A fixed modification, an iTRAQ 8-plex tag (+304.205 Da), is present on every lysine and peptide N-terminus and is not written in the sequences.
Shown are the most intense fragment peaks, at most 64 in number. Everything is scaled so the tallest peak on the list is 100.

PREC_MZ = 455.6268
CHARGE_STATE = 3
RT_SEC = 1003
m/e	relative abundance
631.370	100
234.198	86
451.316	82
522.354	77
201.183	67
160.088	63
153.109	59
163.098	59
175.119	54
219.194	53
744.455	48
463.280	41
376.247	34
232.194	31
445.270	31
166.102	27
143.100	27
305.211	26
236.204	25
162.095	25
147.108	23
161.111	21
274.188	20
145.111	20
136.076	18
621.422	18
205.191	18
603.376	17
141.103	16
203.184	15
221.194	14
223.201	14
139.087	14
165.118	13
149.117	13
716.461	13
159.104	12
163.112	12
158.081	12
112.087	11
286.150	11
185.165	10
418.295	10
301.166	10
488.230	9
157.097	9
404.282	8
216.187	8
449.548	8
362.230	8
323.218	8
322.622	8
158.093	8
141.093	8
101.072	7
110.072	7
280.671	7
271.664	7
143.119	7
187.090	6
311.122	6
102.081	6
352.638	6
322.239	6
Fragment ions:
- 631.37: b4
- 451.32: y1
- 522.35: y2
- 744.46: b5
- 463.28: b2
- 376.25: b1
- 445.27: b2-H2O
- 305.21: intact tag
- 621.42: y3
- 603.38: a4
- 716.46: a5
Potential peptides:
* ASPALVAK (almost certain)
PTMs: only the fixed ones; Calculated mass: 1363.8649 Da; Mass error: -4.6 ppm; Explained intensity: 32%; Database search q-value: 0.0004; From protein: Signal transducing adaptor molecule (SH3 domain and ITAM motif) 1 (A0A3Q1FIV2); Location: 155-162; Taxon: Acanthochromis polyacanthus; Measured neutral mass: 1363.859 Da

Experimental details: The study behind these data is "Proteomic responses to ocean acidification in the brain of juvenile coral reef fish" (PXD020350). This one is from Acanthochromis polyacanthus. Sample conditions: material: whole brain; time: juvenile, 5 weeks old; extract: protein, tryptic peptides, SCX fractionated; mixed channels: control and elevated CO2 (short-term, long-term, inter-generational) for sensitive and tolerant parental phenotypes. Digestion: trypsin. MS/MS acquired on Q Exactive HF.